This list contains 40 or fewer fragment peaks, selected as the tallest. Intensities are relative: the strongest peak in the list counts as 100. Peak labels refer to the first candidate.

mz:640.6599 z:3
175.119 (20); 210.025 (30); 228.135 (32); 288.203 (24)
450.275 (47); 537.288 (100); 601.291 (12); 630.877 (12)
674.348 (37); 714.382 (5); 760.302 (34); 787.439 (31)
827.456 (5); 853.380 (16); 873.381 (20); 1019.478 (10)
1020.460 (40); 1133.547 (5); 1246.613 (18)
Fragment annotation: 175.12 = y1 +R | 537.29 = y4 +PHQ | 674.35 = y5 +H | 787.44 = y6 +L | 760.30 = b6 | 873.38 = b7 +I | 1020.46 = b8 +F | 1133.55 = b9 +I | 1246.61 = b10 +L
Candidates, best first:
1) RC[+57.0215]DNVDIFILHPHQR (99%)
Error: -0.3 ppm
Backbone bonds with an ion: 7 of 14
Protein: Threonine synthase (thrC, Q88MU7)
Protein positions: 154-168
Species: Pseudomonas putida
Measured neutral mass: 1918.958 Da

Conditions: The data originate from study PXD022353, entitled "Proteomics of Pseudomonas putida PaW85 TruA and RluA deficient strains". The analysed material came from Pseudomonas putida KT2440. Experimental condition: strain: PaW85 (KT2440 isogenic); material: whole cells; genotype: truA deletion; medium: M9 glucose + casamino acids; time: mid-log phase. Digest: trypsin. For these measurements the instrument was LTQ Orbitrap XL.